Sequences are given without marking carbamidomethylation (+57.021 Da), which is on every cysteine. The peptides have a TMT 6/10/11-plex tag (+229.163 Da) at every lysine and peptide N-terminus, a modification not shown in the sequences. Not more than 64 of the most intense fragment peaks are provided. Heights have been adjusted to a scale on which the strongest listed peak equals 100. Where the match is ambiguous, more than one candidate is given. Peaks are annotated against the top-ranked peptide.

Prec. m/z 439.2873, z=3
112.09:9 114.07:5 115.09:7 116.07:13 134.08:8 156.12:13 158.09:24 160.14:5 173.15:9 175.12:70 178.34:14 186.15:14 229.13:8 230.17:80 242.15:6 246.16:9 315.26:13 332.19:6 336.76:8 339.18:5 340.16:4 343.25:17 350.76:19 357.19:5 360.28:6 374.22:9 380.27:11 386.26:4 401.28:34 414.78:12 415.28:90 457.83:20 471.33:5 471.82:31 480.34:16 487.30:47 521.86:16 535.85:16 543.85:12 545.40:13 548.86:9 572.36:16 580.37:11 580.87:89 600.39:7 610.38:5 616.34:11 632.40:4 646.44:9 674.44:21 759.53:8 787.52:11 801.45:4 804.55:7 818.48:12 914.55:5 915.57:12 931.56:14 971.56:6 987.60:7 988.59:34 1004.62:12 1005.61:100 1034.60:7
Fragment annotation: {"175.12": "y1 +R", "246.16": "y2 +A", "374.22": "y3 +Q", "487.30": "y4 +L", "616.34": "y5 +E", "343.25": "b1 +I", "350.76": "b2^2+ +K", "415.28": "b3^2+ +E", "471.82": "b4^2+ +L", "535.85": "b5^2+ +Q", "158.09": "y1-NH3", "229.13": "y2-NH3", "357.19": "y3-NH3", "315.26": "a1", "600.39": "internal KEL", "112.09": "immonium R-NH3", "230.17": "intact tag"}
Best hit: IKELQAR 0.50; else LKELQAR 0.50
Mass alone cannot separate the I and L versions.
Measured neutral mass: 1314.840 Da

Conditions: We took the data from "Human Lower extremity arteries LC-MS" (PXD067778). organism=Homo sapiens. Experimental condition: material: lower extremity artery. Protease used: trypsin. Acquisition: HCD on TripleTOF 5600.